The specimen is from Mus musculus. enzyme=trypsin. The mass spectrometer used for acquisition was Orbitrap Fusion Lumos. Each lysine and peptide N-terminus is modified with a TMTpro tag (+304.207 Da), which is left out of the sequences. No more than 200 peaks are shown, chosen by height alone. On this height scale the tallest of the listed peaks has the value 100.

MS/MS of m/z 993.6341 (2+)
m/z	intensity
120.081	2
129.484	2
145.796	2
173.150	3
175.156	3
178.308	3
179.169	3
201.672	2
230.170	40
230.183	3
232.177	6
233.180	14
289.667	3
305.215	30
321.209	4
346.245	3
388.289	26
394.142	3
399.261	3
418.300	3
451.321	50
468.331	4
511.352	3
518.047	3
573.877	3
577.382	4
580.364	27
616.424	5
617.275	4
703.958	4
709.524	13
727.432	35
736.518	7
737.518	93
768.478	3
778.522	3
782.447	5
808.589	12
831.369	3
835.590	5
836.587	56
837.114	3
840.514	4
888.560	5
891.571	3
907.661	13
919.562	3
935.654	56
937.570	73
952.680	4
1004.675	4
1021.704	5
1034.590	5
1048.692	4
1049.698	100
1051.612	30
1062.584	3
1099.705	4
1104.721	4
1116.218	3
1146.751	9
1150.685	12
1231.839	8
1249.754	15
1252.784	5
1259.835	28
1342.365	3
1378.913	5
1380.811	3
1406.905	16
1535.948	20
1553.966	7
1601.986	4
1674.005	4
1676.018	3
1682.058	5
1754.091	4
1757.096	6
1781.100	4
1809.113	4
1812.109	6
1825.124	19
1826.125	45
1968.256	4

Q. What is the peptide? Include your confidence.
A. KVVNPLFEK
Probability correct: 99%

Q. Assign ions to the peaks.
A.
120.08 → F immonium
305.22 → cleaved tag
451.32 → y1
573.88 → b5^2
580.36 → y2
703.96 → b7^2
709.52 → a1
727.43 → y3
737.52 → b1
768.48 → b8^2
808.59 → a2
836.59 → b2
840.51 → y4
907.66 → a3
919.56 → y5-H2O
935.65 → b3
937.57 → y5
1021.70 → a4
1034.59 → y6-NH3
1049.70 → b4
1051.61 → y6
1146.75 → b5
1150.69 → y7
1231.84 → a6
1249.75 → y8
1259.84 → b6
1378.91 → a7
1406.91 → b7
1535.95 → b8